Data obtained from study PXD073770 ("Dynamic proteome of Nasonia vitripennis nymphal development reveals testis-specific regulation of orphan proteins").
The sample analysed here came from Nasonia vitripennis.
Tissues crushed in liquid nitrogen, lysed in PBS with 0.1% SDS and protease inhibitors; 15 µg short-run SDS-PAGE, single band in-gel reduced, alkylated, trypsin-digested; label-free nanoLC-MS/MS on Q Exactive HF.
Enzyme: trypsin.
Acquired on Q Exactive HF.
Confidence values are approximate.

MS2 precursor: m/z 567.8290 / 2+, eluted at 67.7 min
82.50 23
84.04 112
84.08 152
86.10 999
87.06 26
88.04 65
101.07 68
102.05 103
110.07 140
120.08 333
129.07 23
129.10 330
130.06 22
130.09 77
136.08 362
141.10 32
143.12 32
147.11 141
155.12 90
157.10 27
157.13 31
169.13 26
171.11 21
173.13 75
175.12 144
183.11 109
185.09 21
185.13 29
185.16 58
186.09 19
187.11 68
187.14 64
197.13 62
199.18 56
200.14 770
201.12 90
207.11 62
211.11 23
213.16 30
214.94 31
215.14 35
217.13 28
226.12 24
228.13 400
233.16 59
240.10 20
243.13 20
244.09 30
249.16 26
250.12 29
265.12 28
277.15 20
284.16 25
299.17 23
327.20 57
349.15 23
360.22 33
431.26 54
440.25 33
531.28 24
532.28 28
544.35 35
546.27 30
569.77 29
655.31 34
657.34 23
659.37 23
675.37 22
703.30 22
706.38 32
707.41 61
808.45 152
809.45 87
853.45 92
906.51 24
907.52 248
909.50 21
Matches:
1) NIVTYLANVK | confident
Formula: C52H87N13O15 | Bond coverage: 7 of 9 | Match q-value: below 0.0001 | Taxon: Nasonia vitripennis | Precursor neutral mass: 1133.643 Da | Stretches of unproven order: N1-I2, N8-V9
Peaks accounted for:
mz,ion
84.08,immonium K-NH3
86.10,immonium L/I
87.06,a1
129.10,y1-H2O
130.09,y1-NH3
136.08,immonium Y
147.11,y1
157.13,internal LA-CO
173.13,internal VT-CO
183.11,internal VT-H2O
185.13,internal LA
185.16,internal IV-CO
186.09,internal AN
200.14,a2
201.12,internal VT
211.11,b2-NH3
213.16,internal IV
228.13,b2
249.16,internal YL-CO
265.12,internal TY
277.15,internal YL
299.17,internal LAN
327.20,b3
360.22,y3
431.26,y4
544.35,y5
707.41,y6
808.45,y7
907.52,y8